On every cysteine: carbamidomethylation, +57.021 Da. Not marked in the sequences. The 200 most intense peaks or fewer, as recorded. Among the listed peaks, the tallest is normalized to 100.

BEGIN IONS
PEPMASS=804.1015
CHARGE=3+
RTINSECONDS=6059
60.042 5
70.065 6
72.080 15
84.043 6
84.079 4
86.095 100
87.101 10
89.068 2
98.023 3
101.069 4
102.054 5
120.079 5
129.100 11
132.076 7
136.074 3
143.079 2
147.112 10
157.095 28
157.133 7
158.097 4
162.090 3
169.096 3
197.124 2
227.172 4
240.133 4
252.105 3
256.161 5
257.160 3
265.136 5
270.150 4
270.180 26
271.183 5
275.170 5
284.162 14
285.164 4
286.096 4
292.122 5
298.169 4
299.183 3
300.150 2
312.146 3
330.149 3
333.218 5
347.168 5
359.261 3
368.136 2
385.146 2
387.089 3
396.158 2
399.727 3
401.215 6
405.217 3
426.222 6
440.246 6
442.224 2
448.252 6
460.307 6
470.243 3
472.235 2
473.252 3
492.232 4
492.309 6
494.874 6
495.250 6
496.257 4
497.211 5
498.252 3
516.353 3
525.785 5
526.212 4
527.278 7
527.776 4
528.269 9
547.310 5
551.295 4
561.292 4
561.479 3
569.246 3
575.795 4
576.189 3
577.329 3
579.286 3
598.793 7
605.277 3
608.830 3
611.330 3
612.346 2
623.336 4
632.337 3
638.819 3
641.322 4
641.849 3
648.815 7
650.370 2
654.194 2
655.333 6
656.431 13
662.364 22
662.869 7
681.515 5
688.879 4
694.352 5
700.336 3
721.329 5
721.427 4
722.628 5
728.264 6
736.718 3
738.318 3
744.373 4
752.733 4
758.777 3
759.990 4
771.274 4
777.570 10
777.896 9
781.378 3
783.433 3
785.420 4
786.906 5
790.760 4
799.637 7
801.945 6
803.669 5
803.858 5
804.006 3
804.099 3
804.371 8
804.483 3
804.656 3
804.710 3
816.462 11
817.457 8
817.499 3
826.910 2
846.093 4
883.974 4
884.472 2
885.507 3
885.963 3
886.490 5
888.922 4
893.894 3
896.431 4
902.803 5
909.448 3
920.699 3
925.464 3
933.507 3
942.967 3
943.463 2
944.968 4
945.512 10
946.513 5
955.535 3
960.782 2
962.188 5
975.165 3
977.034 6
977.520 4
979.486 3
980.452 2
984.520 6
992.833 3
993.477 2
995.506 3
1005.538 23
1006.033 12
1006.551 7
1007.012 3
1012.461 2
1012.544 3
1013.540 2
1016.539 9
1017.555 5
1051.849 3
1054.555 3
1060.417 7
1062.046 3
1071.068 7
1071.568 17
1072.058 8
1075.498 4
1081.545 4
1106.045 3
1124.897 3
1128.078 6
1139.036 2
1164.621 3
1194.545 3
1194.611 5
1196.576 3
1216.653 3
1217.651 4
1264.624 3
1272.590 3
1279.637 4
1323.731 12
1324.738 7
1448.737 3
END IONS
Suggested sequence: (+43.01)-LIMGSVSNHVISLAECPVTIVK - 85%
Elemental formula: C105H180N28O32S2 | Error: +2.8 ppm | Bonds covered: 17 of 21 | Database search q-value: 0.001 | Source protein: UspA domain-containing protein (L484_023651, W9RS34) | Residues: 136-157
Explained peaks: 147.112 [y1]; 359.261 [y3]; 460.307 [y4]; 656.431 [y6]; 816.462 [y7]; 945.512 [y8]; 473.252 [y8++]; 1016.539 [y9]; 1216.653 [y11]; 608.830 [y11++]; 783.433 [y14++]; 883.974 [y16++]; 933.507 [y17++]; 977.034 [y18++]; 1005.538 [y19++]; 1071.068 [y20++]; 157.095 [b1]; 270.180 [b2]; 401.215 [b3]; 1081.545 [b10]; 1194.611 [b11]; 641.322 [b12++]; 399.727 [y7-H2O++]; 1062.046 [y20-H2O++]; 1264.624 [b12-NH3]; 632.337 [b12-H2O++]; 688.879 [b13-H2O++]; 1448.737 [b14-NH3]; 129.100 [a1]; 804.099 [precursor+++]; 70.065 [immonium P]; 72.080 [immonium V]; 84.043 [immonium E-H2O]; 86.095 [immonium L/I]; 102.054 [immonium E]; 158.097 [b1 isotope]; 271.183 [b2 isotope]; 884.472 [y16++ isotope]; 946.513 [y8 isotope]; 1006.033 [y19++ isotope]; 1217.651 [y11 isotope]

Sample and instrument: Source organism: Morus alba. Experimental condition: material: suspension culture cells; extract: total protein, phenol extraction, tryptic digest. The peptides come from proteins digested with trypsin. Spectra were acquired by CID fragmentation; the instrument was 6550 iFunnel Q-TOF LC/MS.